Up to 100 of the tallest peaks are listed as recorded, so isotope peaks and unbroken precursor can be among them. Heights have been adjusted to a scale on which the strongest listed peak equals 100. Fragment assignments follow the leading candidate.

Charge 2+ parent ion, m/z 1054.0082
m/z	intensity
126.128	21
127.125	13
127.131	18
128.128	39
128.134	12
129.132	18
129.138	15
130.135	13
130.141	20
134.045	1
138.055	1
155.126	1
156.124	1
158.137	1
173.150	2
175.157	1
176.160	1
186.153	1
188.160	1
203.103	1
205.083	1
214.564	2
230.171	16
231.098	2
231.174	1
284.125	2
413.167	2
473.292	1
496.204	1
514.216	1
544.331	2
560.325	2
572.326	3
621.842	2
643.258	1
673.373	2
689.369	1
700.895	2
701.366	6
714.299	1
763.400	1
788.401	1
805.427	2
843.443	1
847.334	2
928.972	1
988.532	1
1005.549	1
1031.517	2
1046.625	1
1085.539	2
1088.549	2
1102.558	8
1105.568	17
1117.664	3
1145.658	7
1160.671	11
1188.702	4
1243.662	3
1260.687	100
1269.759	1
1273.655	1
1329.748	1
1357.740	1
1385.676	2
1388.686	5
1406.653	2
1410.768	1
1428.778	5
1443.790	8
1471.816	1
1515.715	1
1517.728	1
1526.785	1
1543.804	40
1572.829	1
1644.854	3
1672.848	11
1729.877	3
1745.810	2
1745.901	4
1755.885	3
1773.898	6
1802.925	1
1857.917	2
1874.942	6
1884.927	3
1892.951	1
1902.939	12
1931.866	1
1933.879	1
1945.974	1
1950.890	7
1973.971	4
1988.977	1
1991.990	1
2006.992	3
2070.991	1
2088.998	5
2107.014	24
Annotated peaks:
  134.045 y1 +D
  205.083 y2 +A
  847.334 y8
  1406.653 y11 +SK[TMT6plex]D
  572.326 b2 +[TMT6plex]-NK[Succinyl]
  701.366 b3 +E
  788.401 b4 +S
  1145.658 b5 +K[TMT6plex]
  1260.687 b6 +D
  1357.740 b7 +P
  1428.778 b8 +A
  1543.804 b9 +D
  1672.848 b10 +E
  1773.898 b11 +T
  1902.939 b12 +E
  1973.971 b13 +A
  1745.810 y13-H2O
  1243.662 b6-NH3
  1410.768 b8-H2O
  1526.785 b9-NH3
  763.400 b9-H2O++
  1755.885 b11-H2O
  1884.927 b12-H2O
  544.331 a2
  673.373 a3
  1117.664 a5
  1329.748 a7
  1644.854 a10
  1745.901 a11
  1874.942 a12
  1945.974 a13
  2107.014 precursor
  203.103 int(ET-CO)
  231.098 int(ET)
  284.125 int(DPA)
  413.167 int(PADE)
  473.292 int(K[TMT6plex]D)
  514.216 int(PADET)
  560.325 int(SK[TMT6plex]D)
  643.258 int(PADETE)
  689.369 int(ESK[TMT6plex]D)
  230.171 cleaved tag
  126.128 reporter
  127.125 reporter
  127.131 reporter
  128.128 reporter
  128.134 reporter
  129.132 reporter
  129.138 reporter
  130.135 reporter
  130.141 reporter
  231.174 cleaved tag iso1
Sequence: [TMT6plex]-NK[Succinyl]ESK[TMT6plex]DPADETEAD
Probability: 0.90
Elemental formula: C81[13C]8H141N19[15N]2O37 | Monoisotopic mass: 2106.0006 Da | Backbone bonds with an ion: 12 of 13 | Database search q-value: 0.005 | Species: Homo sapiens | Order not shown by the fragments: N1-K2

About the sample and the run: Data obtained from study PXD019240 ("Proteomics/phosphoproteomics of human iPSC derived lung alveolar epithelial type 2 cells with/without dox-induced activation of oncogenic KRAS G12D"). The sample is from Homo sapiens. Conditions of this sample: strain: iPSC line with NKX2-1 GFP and SFTPC tdTomato reporters; material: iPSC-derived alveolar epithelial type 2 cells; genotype: doxycycline-inducible KRAS G12D in AAVS1; extract: whole proteome; tmt mix: doxycycline vs vehicle. Proteins were cut into peptides with trypsin. These spectra were measured on Q Exactive HF-X. Where isotope peaks gave a fragment's charge, it was converted to its singly charged m/z.